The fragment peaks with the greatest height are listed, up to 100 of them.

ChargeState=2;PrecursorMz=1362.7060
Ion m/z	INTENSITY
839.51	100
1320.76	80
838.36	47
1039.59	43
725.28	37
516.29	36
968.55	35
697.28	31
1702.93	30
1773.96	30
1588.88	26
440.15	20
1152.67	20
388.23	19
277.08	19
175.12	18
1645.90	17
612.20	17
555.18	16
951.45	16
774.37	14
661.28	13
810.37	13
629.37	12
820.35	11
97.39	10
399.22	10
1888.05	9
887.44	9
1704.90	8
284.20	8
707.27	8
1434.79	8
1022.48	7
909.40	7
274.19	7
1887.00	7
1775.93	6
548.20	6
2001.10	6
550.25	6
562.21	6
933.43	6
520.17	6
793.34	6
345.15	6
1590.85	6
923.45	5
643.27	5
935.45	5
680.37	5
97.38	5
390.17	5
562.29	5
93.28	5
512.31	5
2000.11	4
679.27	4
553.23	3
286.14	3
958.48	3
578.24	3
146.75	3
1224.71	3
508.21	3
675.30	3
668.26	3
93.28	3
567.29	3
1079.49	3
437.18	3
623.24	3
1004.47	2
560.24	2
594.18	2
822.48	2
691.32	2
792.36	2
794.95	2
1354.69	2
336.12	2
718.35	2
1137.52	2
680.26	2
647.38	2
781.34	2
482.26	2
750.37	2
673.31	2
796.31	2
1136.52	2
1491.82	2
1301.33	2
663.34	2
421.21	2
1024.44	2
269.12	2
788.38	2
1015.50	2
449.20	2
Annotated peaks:
  175.12 y1+
  269.12 internal-PGN
  274.19 y2+
  277.08 b2+
  284.20 internal-GIL
  286.14 internal-DGI
  336.12 internal-YDG
  388.23 y3+
  399.22 internal-DGIL
  440.15 b3+
  449.20 internal-YDGI
  482.26 internal-PALAE
  516.29 y4+
  548.20 b5-CH4SO+
  555.18 b4+
  594.18 b5-H2O+
  612.20 b5+
  629.37 y5+
  661.28 b6-CH4SO+
  697.28 a6+
  707.27 b6-H2O+
  725.28 b6+
  774.37 b7-CH4SO+
  794.95 y15++
  810.37 a7+
  820.35 b7-H2O+
  822.48 y7-NH3+
  838.36 b7+
  839.51 y7+
  887.44 b8-CH4SO+
  923.45 a8+
  933.43 b8-H2O+
  951.45 b8+
  968.55 y8+
  1004.47 b9-H2O+
  1015.50 b10-CH4SO+
  1022.48 b9+
  1039.59 y9+
  1136.52 b11+
  1137.52 b11+ M+1
  1152.67 y10+
  1320.76 y12+
  1491.82 y14+
  1588.88 y15+
  1645.90 y16+
  1702.93 y17+
  1773.96 y18+
Plausible peptides:
#1 M[Oxidation]EYDGILIAGGPGNPALAEPLIQNVR (confidence 0.99)
PTMs: oxidation on M1
Calculated monoisotopic mass: 2723.3953 Da
Error: +0.8 ppm
Bond coverage: 21 of 25
Source protein: Carbamoyl-phosphate synthase [ammonia], mitochondrial (CPS1, P31327)
Protein positions: 254-279
Protein's organism: Homo sapiens
Residues the ladder does not order: M1-E2, G13-N14, P15-A16, P20-L21

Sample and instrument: The sample derives from Homo sapiens. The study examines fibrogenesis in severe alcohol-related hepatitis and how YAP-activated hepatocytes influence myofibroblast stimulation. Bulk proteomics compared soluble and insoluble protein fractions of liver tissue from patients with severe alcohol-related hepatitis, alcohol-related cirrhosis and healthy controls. Sample conditions: material: liver tissue; extract: insoluble fraction (RIPA pellet re-extraction). Enzyme used for proteolysis: trypsin. Fragmentation was carried out by HCD, with Q Exactive Plus as the instrument.